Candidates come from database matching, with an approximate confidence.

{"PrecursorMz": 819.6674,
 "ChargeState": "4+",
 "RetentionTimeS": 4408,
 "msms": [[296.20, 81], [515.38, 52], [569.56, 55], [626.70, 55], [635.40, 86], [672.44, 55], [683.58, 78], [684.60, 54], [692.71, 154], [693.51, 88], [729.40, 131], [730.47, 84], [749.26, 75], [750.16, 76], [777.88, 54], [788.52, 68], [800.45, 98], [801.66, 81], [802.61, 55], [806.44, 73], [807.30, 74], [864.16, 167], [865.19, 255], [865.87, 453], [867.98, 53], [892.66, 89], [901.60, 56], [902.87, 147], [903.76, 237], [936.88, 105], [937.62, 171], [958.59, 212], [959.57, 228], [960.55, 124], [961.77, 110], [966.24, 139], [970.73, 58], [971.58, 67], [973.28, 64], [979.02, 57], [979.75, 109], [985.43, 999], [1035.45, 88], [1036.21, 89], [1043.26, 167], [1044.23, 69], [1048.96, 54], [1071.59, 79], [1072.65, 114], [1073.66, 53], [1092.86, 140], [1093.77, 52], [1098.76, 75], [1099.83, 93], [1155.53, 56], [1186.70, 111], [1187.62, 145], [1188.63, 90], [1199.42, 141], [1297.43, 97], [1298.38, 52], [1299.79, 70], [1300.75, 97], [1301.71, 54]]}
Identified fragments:
- 788.52: y8
- 1043.26: y19++
- 1092.86: y20++
- 1199.42: y22++
- 1297.43: y24++
- 865.19: y24+++
- 936.88: y26+++
- 966.24: y27+++
- 901.60: b16++
- 892.66: b16-H2O++
- 296.20: a2
Potential peptides:
* C(+57.02)YGSTNPVNVVYATFKGLKEMQSPESVAAK	fairly high, 90%
Modified residues: carbamidomethylation on C1 | Theoretical neutral mass: 3274.6002 Da | Precursor error: +12.3 ppm | Bonds covered: 8 of 29 | Observed mass: 3274.640 Da

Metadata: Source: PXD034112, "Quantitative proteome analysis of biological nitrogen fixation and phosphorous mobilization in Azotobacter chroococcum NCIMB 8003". Experimental condition: organism: Azotobacter chroococcum; strain: NCIMB 8003; material: cells. The enzyme used for digestion was trypsin. How were the spectra acquired? On Orbitrap Fusion, using CID. MS2 resolution: low (0.5 m/z tolerance).